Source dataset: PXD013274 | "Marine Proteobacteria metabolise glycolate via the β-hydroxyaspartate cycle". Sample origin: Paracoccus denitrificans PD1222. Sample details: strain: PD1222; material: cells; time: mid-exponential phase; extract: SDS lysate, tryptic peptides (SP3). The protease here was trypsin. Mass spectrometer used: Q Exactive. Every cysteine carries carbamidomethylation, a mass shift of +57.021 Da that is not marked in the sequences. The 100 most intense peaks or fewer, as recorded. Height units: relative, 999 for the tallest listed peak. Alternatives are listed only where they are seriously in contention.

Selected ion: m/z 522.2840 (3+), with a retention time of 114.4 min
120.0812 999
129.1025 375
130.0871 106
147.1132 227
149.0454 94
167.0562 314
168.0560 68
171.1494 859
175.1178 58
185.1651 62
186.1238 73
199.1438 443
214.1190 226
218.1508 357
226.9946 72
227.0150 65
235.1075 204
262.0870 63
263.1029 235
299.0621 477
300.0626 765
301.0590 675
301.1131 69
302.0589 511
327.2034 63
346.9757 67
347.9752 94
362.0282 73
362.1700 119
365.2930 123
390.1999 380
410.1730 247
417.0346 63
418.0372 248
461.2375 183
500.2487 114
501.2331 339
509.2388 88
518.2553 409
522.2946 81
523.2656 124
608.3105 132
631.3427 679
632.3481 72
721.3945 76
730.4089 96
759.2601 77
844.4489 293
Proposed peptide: VVFDFINVIQGDAK
Estimated confidence: 0.99
Competing matches: none found
Bond coverage: 10 of 13 | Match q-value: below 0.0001 | Protein: Septum site-determining protein MinD (Pden_4712, A1BB79) | Residues: 28-41 | Organism: Paracoccus denitrificans | Stretches of unproven order: F3-D4, G11-D12
Labelled peaks: 147.1132 [y1 +K] | 218.1508 [y2 +A] | 390.1999 [y4 +GD] | 518.2553 [y5 +Q] | 631.3427 [y6 +I] | 730.4089 [y7 +V] | 844.4489 [y8 +N] | 199.1438 [b2 +VV] | 461.2375 [b4 +FD] | 608.3105 [b5 +F] | 721.3945 [b6 +I] | 129.1025 [y1-H2O] | 130.0871 [y1-NH3] | 500.2487 [y5-H2O] | 501.2331 [y5-NH3] | 171.1494 [a2] | 186.1238 [int(NV-CO)] | 214.1190 [int(NV)] | 235.1075 [int(FD-CO)] | 263.1029 [int(FD)] | 301.1131 [int(QGD)] | 327.2034 [int(INV)] | 362.1700 [int(VFD)] | 410.1730 [int(FDF)] | 509.2388 [int(VFDF)] | 120.0812 [imm F] | 632.3481 [y6 iso1]